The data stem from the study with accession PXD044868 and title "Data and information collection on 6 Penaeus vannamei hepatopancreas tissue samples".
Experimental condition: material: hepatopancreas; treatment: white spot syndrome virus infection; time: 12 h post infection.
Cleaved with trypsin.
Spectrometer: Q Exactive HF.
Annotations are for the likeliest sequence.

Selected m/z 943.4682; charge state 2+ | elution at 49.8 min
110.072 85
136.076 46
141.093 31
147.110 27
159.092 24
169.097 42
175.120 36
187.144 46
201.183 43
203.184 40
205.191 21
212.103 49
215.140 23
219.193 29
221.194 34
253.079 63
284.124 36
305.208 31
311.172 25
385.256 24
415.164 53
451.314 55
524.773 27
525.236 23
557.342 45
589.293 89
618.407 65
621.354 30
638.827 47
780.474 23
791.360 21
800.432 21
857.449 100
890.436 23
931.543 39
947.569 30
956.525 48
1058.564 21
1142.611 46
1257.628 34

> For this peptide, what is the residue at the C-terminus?
It is arginine (R).

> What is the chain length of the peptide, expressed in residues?
Its length is 18 residues.

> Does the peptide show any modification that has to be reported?
No, none to report.

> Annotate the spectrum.
y1 at 175.120, y3 at 385.256, y5 at 557.342, y8 at 800.432, y9 at 857.449, y10 at 956.525, y12 at 1257.628, b2 at 215.140, a2 at 187.144, int DPA at 284.124, int DPAM at 415.164, imm W at 159.092

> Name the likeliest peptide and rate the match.
TLDPAMDWVGGADTAPLR (90%)